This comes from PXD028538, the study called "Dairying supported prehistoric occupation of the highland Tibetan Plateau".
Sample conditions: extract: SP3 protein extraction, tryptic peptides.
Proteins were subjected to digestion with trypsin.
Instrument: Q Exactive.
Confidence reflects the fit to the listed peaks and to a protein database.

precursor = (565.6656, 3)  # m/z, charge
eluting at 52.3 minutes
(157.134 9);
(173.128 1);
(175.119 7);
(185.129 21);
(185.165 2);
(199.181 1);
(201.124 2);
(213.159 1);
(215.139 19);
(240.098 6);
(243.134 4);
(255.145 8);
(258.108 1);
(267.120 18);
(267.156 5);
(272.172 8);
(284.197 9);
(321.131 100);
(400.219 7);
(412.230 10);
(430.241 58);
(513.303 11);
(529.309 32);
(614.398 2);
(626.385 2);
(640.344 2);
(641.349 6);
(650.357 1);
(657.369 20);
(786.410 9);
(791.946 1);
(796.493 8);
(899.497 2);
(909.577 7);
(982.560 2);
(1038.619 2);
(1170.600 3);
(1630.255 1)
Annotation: 175.119 y1+ +R, 272.172 y2+ +P, 430.241 y4+ +GT, 529.309 y5+ +V, 657.369 y6+ +Q, 786.410 y7+ +Q(+0.98), 899.497 y8+ +L, 185.129 b2+ +IA, 284.197 b3+ +V, 796.493 b8+, 909.577 b9+ +L, 1038.619 b10+ +Q(+0.98), 255.145 y2-NH3+, 412.230 y4-H2O+, 640.344 y6-NH3+, 641.349 y12-NH3++, 157.134 a2+, 185.165 int(VL-CO), 213.159 int(VL), 215.139 int(LQ(+0.98)-CO), 243.134 int(LQ(+0.98)), 258.108 int(Q(+0.98)Q), 400.219 int(KDGV)
Best match: IAVLKDGVLQ(+0.98)QVGTPR
Probability: 0.99
Modifications: deamidation on Q10
Molecular formula: C75H131N21O23
Theoretical neutral mass: 1693.9727 Da
Share of listed intensity explained: 62%
Bonds covered: 9 of 15
Neutral mass: 1693.975 Da
Order taken from the database: I1-A2, L4-V8, G13-T14